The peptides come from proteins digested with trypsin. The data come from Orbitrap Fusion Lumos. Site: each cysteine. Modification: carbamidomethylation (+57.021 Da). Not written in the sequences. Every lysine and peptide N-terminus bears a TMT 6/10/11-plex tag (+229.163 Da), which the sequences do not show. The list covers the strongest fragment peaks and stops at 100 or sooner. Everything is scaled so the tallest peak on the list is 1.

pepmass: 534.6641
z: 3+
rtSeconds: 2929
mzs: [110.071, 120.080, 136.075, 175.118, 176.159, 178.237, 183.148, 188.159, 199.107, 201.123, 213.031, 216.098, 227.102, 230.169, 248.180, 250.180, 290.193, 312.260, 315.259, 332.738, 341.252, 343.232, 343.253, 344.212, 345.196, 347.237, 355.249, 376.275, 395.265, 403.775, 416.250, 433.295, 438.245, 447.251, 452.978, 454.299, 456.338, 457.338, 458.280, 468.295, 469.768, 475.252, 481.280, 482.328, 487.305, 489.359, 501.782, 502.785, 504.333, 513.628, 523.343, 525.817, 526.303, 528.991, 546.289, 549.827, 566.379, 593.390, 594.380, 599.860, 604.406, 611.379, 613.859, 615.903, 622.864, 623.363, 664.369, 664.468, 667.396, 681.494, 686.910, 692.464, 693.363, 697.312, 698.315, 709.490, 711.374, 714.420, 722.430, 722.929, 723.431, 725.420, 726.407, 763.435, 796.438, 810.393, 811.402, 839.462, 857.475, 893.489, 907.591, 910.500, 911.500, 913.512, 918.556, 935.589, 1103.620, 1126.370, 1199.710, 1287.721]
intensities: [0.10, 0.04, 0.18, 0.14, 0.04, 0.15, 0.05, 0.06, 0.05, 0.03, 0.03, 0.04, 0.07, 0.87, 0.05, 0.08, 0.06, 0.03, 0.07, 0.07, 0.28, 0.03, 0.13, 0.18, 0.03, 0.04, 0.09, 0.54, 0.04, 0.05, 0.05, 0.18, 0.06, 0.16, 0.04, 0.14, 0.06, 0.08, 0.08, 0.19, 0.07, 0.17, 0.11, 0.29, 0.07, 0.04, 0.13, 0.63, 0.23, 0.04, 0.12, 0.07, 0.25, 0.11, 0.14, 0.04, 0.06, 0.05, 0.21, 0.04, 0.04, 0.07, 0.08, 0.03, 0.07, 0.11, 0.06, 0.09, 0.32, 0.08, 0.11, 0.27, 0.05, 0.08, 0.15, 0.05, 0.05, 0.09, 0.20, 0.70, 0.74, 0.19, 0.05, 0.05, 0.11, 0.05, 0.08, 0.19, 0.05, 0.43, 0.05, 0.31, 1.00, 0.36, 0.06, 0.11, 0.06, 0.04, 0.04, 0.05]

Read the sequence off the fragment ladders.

The precursor ion (m/z 534.6641, charge 3+) has a neutral mass of 1600.970 Da.

y ladder as read from the C-terminus, with water plus a proton (19.018) as the base:
y1 376.275: +357.257 = K(+229.16)
y2 504.333: +128.058 = Q
y3 667.396: +163.063 = Y
y4 796.438: +129.042 = E
y5 893.489: +97.051 = P
y7 1103.620: +210.131 = possibly L/I + P
From the end of the y ladder to the whole peptide (MH+): 498.36 = possibly L/I + R, after taking off the terminal +229.16

Stepping through the b ions from the N-terminus, beginning from a proton (1.007):
b1 343.253: +342.246 = L/I with the terminal +229.16
b? 709.490: +366.237 = a gap that this step does not resolve
b? 935.589: +226.099 = possibly E + P
Delta (MH+ - H2O - last b): 648.38 = a gap that this step does not resolve

From b 343.253, y 1103.620 and the neutral mass: 156.11 = R

So far the sequence reads LR[210.131 Da]PEYQK, with masses in place of the unread parts. Leu and Ile weigh the same, so both are written L.

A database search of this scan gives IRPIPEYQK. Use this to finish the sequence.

PI accounts for the 210.131 gap (calc. 210.137).
Its calculated mass is 1600.971 Da, and the precursor gives 1600.970.

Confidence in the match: near certain, 99%
Labelled peaks: [(136.075, "imm(Y)"), (230.169, "cleaved tag"), (250.180, "b2^2"), (290.193, "b3-NH3^2"), (315.259, "a1"), (343.253, "b1"), (355.249, "b4^2"), (376.275, "y1"), (395.265, "b5-NH3^2"), (403.775, "b5^2"), (438.245, "y5-H2O^2"), (447.251, "y5^2"), (468.295, "b6^2"), (482.328, "b2-NH3"), (487.305, "y2-NH3"), (504.333, "y2"), (528.991, "parent-NH3^3"), (549.827, "b7^2"), (613.859, "b8^2"), (667.396, "y3"), (681.494, "a4"), (692.464, "b4-NH3"), (709.490, "b4"), (796.438, "y4"), (893.489, "y5"), (907.591, "a6"), (918.556, "b6-NH3"), (935.589, "b6"), (1103.620, "y7")]